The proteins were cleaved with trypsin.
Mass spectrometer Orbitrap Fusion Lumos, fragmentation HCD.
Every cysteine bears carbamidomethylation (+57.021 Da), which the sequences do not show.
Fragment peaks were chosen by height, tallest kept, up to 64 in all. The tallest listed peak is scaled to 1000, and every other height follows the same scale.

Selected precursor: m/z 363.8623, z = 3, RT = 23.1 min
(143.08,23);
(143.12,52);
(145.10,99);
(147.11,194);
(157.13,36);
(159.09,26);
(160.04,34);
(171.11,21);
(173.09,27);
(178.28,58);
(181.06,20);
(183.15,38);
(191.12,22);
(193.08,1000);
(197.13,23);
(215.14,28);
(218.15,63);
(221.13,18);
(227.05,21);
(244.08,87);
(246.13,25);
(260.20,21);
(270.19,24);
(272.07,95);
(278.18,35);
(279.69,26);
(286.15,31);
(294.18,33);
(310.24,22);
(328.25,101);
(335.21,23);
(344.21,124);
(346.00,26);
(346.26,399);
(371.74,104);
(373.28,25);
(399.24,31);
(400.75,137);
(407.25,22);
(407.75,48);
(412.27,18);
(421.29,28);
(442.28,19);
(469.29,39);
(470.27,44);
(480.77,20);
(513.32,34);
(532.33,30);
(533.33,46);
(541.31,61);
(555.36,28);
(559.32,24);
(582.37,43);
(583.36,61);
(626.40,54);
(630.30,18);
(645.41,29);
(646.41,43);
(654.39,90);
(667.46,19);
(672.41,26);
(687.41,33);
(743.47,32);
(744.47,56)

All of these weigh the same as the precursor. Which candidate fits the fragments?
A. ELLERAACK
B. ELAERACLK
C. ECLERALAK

The answer is C.

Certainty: near certain
Peak labels: 147.11 [y1], 218.15 [y2], 272.07 [b2-18], 279.69 [y5^2], 335.21 [y6-18^2], 344.21 [y6^2], 400.75 [y7^2], 480.77 [y8^2], 687.41 [y6]